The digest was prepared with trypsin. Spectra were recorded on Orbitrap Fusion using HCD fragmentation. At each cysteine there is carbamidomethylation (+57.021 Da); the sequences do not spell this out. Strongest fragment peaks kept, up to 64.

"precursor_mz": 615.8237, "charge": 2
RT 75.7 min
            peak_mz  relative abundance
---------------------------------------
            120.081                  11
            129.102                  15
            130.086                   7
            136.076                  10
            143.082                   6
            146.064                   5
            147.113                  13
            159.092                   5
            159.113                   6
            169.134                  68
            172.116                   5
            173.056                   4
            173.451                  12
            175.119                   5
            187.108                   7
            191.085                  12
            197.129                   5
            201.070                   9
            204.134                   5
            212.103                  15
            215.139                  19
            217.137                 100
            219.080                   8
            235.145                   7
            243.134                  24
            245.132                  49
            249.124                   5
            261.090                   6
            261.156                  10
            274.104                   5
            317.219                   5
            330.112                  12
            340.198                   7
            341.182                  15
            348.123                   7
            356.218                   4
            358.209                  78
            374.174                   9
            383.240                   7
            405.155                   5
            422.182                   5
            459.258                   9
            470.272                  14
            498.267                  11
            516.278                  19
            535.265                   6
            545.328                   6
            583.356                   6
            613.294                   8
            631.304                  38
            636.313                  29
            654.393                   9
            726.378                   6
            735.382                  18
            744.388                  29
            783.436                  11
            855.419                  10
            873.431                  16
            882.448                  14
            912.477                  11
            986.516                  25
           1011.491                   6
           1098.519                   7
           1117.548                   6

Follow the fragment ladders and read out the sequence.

The neutral mass of the precursor (m/z 615.8237, 2+) is 1229.633 Da.

y series from the C-terminal end, starting value H2O + H+ (19.018):
y1 147.113: +128.095 = K
y2 261.156: +114.043 = N
y4 459.258: +198.102 = a gap (could be P + T, in either order)
y5 516.278: +57.020 = G
y6 631.304: +115.026 = D
y7 744.388: +113.084 = L/I
y9 986.516: +242.128 = a gap (could be E + L/I, or K + N, in either order)
y10 1117.548: +131.032 = M
Delta (MH+ - last y): 113.09 = L/I

Starting from a proton (1.007), the b series reads from the N-terminus:
b2 245.132: +244.125 = a gap (could be F + P, or L/I + M, in either order)
b(n) 873.431: +628.299 = an unread stretch
Delta mass, final b ion to full peptide (MH+ minus water): 339.20 = an unread stretch

From b 873.431, y 459.258 and the neutral mass: 101.04 = T
From b 873.431, y 261.156 and the neutral mass: 97.06 = P

Together the steps give LM<gap 242.128>LDGTPNK, with each open stretch written as its mass. L = Leu or Ile.

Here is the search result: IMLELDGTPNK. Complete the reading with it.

- LE: calculated 242.127, observed 242.128
Peptide mass: 1229.633 Da (calculated).

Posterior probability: 99%
Matched peaks: 147.11 is y_1; 261.16 is y_2; 459.26 is y_4; 516.28 is y_5; 631.30 is y_6; 744.39 is y_7; 986.52 is y_9; 1117.55 is y_10; 245.13 is b_2; 873.43 is b_8; 129.10 is y_1-H2O; 130.09 is y_1-NH3; 340.20 is y_3-H2O; 341.18 is y_3-NH3; 498.27 is y_5-H2O; 613.29 is y_6-H2O; 726.38 is y_7-H2O; 217.14 is a_2; 173.06 is internal DG; 212.10 is internal PN; 215.14 is internal LE-CO; 243.13 is internal LE; 274.10 is internal DGT; 356.22 is internal LEL; 374.17 is internal MLE